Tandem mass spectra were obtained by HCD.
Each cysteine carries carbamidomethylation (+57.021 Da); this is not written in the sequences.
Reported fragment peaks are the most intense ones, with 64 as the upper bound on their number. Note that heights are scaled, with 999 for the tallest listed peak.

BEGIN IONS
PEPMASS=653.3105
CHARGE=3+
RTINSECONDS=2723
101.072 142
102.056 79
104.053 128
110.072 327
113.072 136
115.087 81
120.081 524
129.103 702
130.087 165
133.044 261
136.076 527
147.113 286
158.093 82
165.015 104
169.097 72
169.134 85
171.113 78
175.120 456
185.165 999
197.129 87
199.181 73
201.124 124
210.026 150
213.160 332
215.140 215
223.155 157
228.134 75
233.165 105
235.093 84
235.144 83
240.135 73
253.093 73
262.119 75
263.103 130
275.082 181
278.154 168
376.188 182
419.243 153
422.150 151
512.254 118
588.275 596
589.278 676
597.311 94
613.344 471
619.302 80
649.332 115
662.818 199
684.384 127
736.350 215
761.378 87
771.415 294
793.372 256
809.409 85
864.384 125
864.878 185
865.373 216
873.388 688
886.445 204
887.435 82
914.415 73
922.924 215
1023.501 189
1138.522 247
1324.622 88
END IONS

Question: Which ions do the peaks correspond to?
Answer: 175.120 (y1) | 613.344 (y5) | 684.384 (y6) | 771.415 (y7) | 886.445 (y8) | 1023.501 (y9) | 512.254 (y9 2+) | 1138.522 (y10) | 619.302 (y11 2+) | 1324.622 (y12) | 662.818 (y12 2+) | 736.350 (y13 2+) | 793.372 (y14 2+) | 873.388 (y15 2+) | 922.924 (y16 2+) | 213.160 (b2) | 158.093 (y1-NH3) | 864.384 (y15-H2O 2+) | 864.878 (y15-NH3 2+) | 914.415 (y16-NH3 2+) | 185.165 (a2) | 169.097 (int. AP) | 228.134 (int. LN) | 253.093 (int. DH) | 262.119 (int. NF) | 275.082 (int. CN) | 422.150 (int. CNF) | 110.072 (H immonium) | 120.081 (F immonium) | 133.044 (C(cam) immonium) | 865.373 (y15-NH3 2+ isotope)

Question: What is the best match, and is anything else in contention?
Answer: IVCNFSVDHDSAPLNNR
Estimated probability: 0.99

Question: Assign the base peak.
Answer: m/z 185.165 is due to a2, that is, the first 2 residues (IV), charge 1+, minus CO.

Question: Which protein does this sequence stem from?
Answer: Ceramide transfer protein (CERT1, Q9Y5P4), residues 527 to 543.

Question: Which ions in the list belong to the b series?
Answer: b2.